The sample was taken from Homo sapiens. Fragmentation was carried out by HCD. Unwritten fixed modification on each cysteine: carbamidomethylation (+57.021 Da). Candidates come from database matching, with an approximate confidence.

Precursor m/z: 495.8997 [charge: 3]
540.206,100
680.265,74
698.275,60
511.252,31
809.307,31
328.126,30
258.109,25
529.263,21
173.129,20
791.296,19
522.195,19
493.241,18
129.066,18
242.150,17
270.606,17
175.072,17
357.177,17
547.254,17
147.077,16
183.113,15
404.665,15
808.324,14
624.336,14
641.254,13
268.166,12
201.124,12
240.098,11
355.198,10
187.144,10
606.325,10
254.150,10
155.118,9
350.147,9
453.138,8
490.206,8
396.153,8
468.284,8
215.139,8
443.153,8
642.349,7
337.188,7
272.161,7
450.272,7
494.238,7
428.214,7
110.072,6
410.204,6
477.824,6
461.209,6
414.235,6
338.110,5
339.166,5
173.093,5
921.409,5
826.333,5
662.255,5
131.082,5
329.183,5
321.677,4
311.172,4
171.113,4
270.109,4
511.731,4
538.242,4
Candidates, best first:
1. SSTVATLQGTPDHGD (almost certain)
Modifications: none | Chemical formula: C60H96N18O26 | Precursor error: +2.0 ppm | Explained intensity: 72%
What each peak is:
  110.072 Imm-H
  147.077 a2
  171.113 int. VA
  173.093 int. AT
  173.129 int. TV-CO
  175.072 b2
  183.113 int. TV-H2O
  187.144 int. TL-CO
  201.124 int. TV
  215.139 int. TL
  242.150 int. LQ
  254.150 int. TVA-H2O
  258.109 b3-H2O
  270.606 y5++
  272.161 int. TVA
  328.126 y3
  350.147 int. PDH
  357.177 b4-H2O
  404.665 y8-H2O++
  414.235 int. ATLQ
  428.214 b5-H2O
  443.153 y4
  461.209 y9-H2O++
  511.731 y10-H2O++
  522.195 y5-H2O
  529.263 b6-H2O
  540.206 y5
  547.254 y11-H2O++
  641.254 y6
  642.349 b7-H2O
  680.265 y7-H2O
  698.275 y7
  808.324 y8-H2O
  809.307 y8-NH3
  826.333 y8
  921.409 y9-H2O